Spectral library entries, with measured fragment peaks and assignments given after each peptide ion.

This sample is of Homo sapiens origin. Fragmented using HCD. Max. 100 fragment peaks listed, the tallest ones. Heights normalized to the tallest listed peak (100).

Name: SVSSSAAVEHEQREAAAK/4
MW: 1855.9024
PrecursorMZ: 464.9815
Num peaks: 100
101.071 7 imm(Q)
102.055 14 imm(E)
104.053 6
110.071 20 imm(H)
114.091 6
120.080 8
124.039 5
129.065 10
129.102 37 y1-18
130.086 18 y1-17
136.075 21
143.081 3
143.118 23
146.063 3
147.076 23
147.112 38 y1
157.060 10
157.133 6
159.076 8
159.112 100 a2
171.112 25
173.128 7
174.058 3
175.071 13
185.091 5
185.127 7
185.164 3
187.108 23 b2
187.143 3
201.123 3 y2-17
209.139 10
213.086 7
218.149 14 y2
226.080 3
226.118 3
230.113 5 internal SAA
234.159 6
237.122 25
244.092 11
244.163 7
257.139 10
261.630 6
265.118 20
267.108 3
278.152 9
285.134 21
292.059 6
305.667 7
310.175 14
313.186 3
331.196 14
341.219 23
354.177 6
360.196 11
361.026 3
362.184 6
375.193 8
382.218 4
418.936 10
422.823 6
438.209 5
438.933 7
444.258 7
454.301 12
459.544 7
480.211 7
493.581 7
501.282 3
520.267 19 y9^2+
522.254 6
528.592 3 y15^3+
531.613 3
535.253 7
561.266 8
561.755 11
575.778 8 y10-18^2+
579.279 34
584.789 10 y10^2+
598.258 5 b12-17^2+
606.287 6
610.323 13
617.319 7
632.307 3
634.323 23 y11^2+
640.302 3
644.327 10
650.317 23
669.840 26 y12^2+
705.358 25 y13^2+
710.385 9
711.378 3
723.360 3
724.362 6
741.374 6
748.872 21 y14^2+
792.382 8 y15^2+
815.415 3
887.510 3
902.460 3 y8
1039.507 3
Estimated confidence: 0.99

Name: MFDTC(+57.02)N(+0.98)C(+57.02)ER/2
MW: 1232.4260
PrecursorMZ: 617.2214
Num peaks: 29
102.756 7
104.053 38 imm(M)
105.370 6
116.348 6
120.081 57 imm(F)
126.128 37
127.125 16
128.135 52
129.131 46
130.066 7
130.142 33
132.081 9
136.076 9
141.103 10
175.119 48 y1
199.072 7
206.100 55
230.172 12
251.121 78 a2
300.882 8
375.527 51
464.193 100 y3
568.575 9
579.216 35 y4
739.241 14 y5
784.890 8
840.289 13 y6
955.312 26 y7
1176.231 11
Estimated confidence: 0.99

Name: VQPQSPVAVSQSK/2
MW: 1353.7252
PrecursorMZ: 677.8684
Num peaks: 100
104.053 12
110.071 4
115.087 4
116.070 4
117.102 23
128.070 2
129.102 18 y1-18
130.086 5 y1-17
136.075 11
143.118 3 internal VA-28
147.112 15 y1
161.092 3
169.133 3 internal PV-28
171.112 4 internal VA
171.362 2
173.091 5
178.051 3
183.075 4
183.112 3
185.165 3
187.107 4 internal VS
189.087 4
194.080 4
197.128 3 internal PV
198.122 4 internal QP-28
200.138 11 a2
201.086 11
201.122 13
211.107 24 b2-17
216.098 4 internal QS
226.118 43 internal QP
227.101 3
228.134 44 b2
229.117 3
230.112 2
234.142 4 y2
235.146 4
237.898 3
244.165 3
247.073 3
258.141 3
281.122 3
286.140 3
304.131 4
309.180 10
313.150 23 internal PQS
314.115 10
318.110 6
325.149 4
332.125 11
343.160 3
355.161 3
357.176 4
388.253 3
401.148 9
419.155 3
449.231 17 y4
454.264 3 internal PVAVS
460.244 5
471.696 3
473.207 4
509.271 4 internal PQSPV
516.313 3
546.784 3
548.306 4 y5
555.297 10 y11-18^2+
555.796 18 y11-17^2+
556.289 3
559.313 8
564.216 4
564.305 100 y11^2+
564.725 3
580.304 4 internal PQSPVA
614.262 3
614.350 32
619.332 15 y6
619.826 4 y12-17^2+
630.353 11
632.334 3
633.320 3
653.776 3
659.299 4
666.312 3
669.349 3 p-17^2+
773.422 4
774.410 3
785.900 9
786.404 13
815.460 38 y8
833.436 4
874.471 18
875.450 5
902.493 56 y9
903.484 11
989.464 3
1005.496 5
1013.524 4 y10-17
1030.534 4
1109.587 5 y11-18
1127.602 81 y11
Estimated confidence: 0.99